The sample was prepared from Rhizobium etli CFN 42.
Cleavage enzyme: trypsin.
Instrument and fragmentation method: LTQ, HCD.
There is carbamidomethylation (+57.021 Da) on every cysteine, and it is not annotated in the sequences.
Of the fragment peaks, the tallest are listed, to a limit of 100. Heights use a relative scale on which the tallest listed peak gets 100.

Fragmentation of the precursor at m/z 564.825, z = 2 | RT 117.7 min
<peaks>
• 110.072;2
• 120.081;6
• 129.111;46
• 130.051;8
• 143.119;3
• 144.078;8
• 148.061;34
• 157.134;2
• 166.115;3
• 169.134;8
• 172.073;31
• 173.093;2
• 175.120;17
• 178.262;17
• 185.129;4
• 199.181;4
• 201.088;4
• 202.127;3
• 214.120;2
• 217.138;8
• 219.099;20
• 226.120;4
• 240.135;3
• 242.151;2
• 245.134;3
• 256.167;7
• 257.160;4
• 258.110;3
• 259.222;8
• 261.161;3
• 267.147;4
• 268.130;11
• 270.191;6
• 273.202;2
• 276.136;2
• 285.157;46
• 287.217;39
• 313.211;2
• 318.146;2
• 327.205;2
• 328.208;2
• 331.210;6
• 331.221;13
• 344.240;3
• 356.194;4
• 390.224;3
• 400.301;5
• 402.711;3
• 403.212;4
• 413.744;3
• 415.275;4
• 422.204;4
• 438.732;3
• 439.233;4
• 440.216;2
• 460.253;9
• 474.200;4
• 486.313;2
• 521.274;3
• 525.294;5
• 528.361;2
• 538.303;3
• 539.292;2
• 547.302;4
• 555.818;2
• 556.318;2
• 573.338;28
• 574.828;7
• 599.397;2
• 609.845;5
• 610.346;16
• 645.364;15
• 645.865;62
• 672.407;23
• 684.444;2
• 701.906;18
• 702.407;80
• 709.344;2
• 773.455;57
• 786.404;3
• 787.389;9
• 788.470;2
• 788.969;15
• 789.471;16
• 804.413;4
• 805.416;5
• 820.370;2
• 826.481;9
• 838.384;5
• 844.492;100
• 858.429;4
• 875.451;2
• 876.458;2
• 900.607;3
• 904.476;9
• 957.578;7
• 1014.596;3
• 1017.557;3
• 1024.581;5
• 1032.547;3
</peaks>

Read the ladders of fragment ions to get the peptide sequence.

Taking the precursor at m/z 564.825 with its charge of 2+, we get a neutral mass of 1127.635 Da.

y ions read from the C-terminal end; the starting point is water plus a proton (19.018):
y1 175.120: +156.102 = R
y 331.210: +156.090 = tentatively R, or G + V, order unknown
y 460.253: +129.043 = E
y 573.338: +113.085 = L/I
y 672.407: +99.069 = V
y 773.455: +101.048 = T
y 844.492: +71.037 = A
y 957.578: +113.086 = L/I
y 1014.596: +57.018 = G
From the end of the y ladder to the whole peptide (MH+): 114.05 = N

Beginning at a proton (1.007), read the b ions from the N-terminus:
b2 172.073: +171.066 = tentatively G + N, order unknown
b3 285.157: +113.084 = L/I
b4 356.194: +71.037 = A

Combined: NGLATVLE<156.090>R. These steps give only the mass of each gap. Any L could be I.

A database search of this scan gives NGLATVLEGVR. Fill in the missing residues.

GV accounts for the 156.090 gap (calc. 156.090).
The whole peptide comes to 1127.630 Da, against 1127.635 measured.

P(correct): 99%
What each peak is: y1+ +R at 175.120 | y3+ +GV at 331.210 | y4+ +E at 460.253 | y5+ +L at 573.338 | y6+ +V at 672.407 | y7+ +T at 773.455 | y8+ +A at 844.492 | y9+ +L at 957.578 | y10+ +G at 1014.596 | b2+ +NG at 172.073 | b3+ +L at 285.157 | b4+ +A at 356.194 | y8-H2O+ at 826.481 | y8-H2O++ at 413.744 | b3-H2O+ at 267.147 | b3-NH3+ at 268.130 | b5-H2O+ at 439.233 | b5-NH3+ at 440.216 | b6-H2O+ at 538.303 | a2+ at 144.078 | a3+ at 257.160 | p-H2O++ at 555.818 | internal-GLA at 242.151 | p-H2O++ M+1 at 556.318